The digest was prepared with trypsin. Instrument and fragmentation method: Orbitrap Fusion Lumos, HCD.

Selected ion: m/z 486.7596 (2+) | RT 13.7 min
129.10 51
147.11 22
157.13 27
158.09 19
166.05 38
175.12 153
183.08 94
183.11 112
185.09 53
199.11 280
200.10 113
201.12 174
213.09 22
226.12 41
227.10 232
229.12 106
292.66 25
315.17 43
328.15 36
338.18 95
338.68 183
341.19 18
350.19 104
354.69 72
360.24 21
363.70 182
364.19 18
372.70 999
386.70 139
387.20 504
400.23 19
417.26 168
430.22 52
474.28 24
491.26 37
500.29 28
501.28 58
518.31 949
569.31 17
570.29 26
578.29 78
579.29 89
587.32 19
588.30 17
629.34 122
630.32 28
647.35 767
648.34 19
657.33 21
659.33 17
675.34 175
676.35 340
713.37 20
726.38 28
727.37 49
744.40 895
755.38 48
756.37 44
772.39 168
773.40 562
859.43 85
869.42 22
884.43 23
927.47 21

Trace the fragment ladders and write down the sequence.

With m/z 486.7596 and charge 2+, the precursor has a neutral mass of 971.505 Da.

y fragments, read from the C-terminus, starting with one water and one proton (19.018):
y1 175.12: +156.10 = R
y2 360.24: +185.12 = K(+57.02)
y3 417.26: +57.02 = G
y4 518.31: +101.05 = T
y5 647.35: +129.04 = E
y6 744.40: +97.05 = P
y7 859.43: +115.03 = D
Mass difference, last y ion to MH+: 113.08 = L/I

For the matched peptide, LDPETGK[+57.0215]R, the calculated mass is 971.504 Da. Telling L from I takes more than these masses.

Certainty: 90%
Annotated peaks: 158.09 -> y1-NH3, 175.12 -> y1, 185.09 -> int(DP-CO), 199.11 -> int(PE-CO), 201.12 -> a2, 213.09 -> int(DP), 227.10 -> int(PE), 229.12 -> b2, 315.17 -> y5-H2O²⁺, 328.15 -> int(PET), 360.24 -> y2, 363.70 -> y6-H2O²⁺, 364.19 -> y6-NH3²⁺, 372.70 -> y6²⁺, 400.23 -> y3-NH3, 417.26 -> y3, 430.22 -> y7²⁺, 500.29 -> y4-H2O, 501.28 -> y4-NH3, 518.31 -> y4, 570.29 -> int(PETGK[+57.0215]), 629.34 -> y5-H2O, 630.32 -> y5-NH3, 647.35 -> y5, 726.38 -> y6-H2O, 727.37 -> y6-NH3, 744.40 -> y6, 859.43 -> y7